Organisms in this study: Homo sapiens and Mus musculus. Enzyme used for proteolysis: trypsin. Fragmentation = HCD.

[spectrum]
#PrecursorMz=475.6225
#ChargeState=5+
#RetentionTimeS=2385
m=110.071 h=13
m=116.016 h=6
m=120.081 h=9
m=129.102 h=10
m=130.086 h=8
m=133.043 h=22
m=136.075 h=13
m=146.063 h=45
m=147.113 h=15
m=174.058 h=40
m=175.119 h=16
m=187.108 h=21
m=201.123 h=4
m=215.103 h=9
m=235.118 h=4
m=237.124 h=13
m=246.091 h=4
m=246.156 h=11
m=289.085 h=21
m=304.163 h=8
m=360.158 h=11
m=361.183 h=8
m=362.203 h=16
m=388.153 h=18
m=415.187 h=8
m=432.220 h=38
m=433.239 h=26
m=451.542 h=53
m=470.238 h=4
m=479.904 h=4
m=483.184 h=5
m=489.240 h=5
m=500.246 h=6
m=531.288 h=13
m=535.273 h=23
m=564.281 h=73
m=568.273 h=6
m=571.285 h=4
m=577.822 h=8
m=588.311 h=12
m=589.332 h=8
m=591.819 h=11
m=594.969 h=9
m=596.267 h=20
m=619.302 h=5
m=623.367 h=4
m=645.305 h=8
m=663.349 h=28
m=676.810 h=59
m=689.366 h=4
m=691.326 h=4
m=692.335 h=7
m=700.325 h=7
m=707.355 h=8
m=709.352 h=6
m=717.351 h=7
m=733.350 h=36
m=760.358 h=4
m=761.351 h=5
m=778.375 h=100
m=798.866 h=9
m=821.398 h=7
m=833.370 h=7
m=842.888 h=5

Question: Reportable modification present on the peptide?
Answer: Yes, it bears carbamidomethylation on C9 and carbamidomethylation on C15.

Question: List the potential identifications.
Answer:
1. RIDDGHRLC(+57.02)NDLMSC(+57.02)VQER	0.99

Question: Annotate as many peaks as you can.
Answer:
H immonium 110.071
C(cam) immonium 133.043
y1 175.119
y2 304.163
internal DLM 360.158
y3 432.220
b11+++ 451.542
b12+++ 489.240
b4 500.246
y4 531.288
b10++ 619.302
b11++ 676.810
b12++ 733.350
b13++ 798.866

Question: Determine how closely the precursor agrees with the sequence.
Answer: That is an error of +1.1 ppm, since the calculated m/z is 475.6220.

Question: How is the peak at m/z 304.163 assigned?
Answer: The ion observed at m/z 304.163 is y2. It represents the last 2 residues (ER), charge 1+.

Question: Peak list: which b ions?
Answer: b4, b10, b11, b12 and b13.